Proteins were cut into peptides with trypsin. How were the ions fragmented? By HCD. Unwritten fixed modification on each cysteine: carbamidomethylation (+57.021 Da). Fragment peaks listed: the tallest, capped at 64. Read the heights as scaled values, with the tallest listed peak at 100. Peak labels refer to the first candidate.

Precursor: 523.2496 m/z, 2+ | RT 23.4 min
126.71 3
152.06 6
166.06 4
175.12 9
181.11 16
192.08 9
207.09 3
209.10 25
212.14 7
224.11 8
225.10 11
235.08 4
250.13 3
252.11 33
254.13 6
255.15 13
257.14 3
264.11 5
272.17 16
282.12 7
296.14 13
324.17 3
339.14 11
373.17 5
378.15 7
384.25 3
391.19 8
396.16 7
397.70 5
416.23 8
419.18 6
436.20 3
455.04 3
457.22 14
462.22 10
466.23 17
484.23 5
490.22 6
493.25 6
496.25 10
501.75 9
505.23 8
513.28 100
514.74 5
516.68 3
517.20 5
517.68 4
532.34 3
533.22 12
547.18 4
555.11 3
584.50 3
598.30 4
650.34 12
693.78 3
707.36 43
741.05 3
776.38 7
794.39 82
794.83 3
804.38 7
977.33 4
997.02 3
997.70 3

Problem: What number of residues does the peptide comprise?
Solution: It has 10 residues.

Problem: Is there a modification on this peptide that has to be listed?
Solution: Yes. To be listed: carbamylation on the N-terminus.

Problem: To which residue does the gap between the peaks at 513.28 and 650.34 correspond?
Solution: The spacing comes out at 137.06. That corresponds to histidine (H), residue mass 137.06.

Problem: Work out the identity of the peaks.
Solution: 175.12 y1; 207.09 internal-HS-H2O; 224.11 a2; 225.10 internal-HS; 252.11 b2; 255.15 y2-NH3; 257.14 y5 2+; 264.11 internal-HSG-H2O; 272.17 y2; 282.12 internal-HSG; 339.14 b3; 378.15 b4-H2O; 396.16 b4; 397.70 y8 2+; 416.23 y4; 419.18 internal-HSGH; 436.20 b9 2+; 457.22 y9-H2O 2+; 466.23 y9 2+; 496.25 y5-NH3; 505.23 a5; 513.28 y5; 514.74 precursor-NH3 2+; 533.22 b5; 650.34 y6; 707.36 y7; 776.38 y8-H2O; 794.39 y8

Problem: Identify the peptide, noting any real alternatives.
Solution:
#1 (+43.01)-AHSGHPGSPR (confidence 99%)

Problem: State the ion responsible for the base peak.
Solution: The identity of the m/z 513.28 peak is y5: the last 5 residues (PGSPR), charge 1+.

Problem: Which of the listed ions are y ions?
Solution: y1, y2, y4, y5, y6, y7, y8 and y9.

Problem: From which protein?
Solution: Proline-rich transmembrane protein 2 (PRRT2, Q7Z6L0), residues 231 to 240.

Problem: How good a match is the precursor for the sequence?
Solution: Calculated m/z 523.2497 implies an error of -0.3 ppm.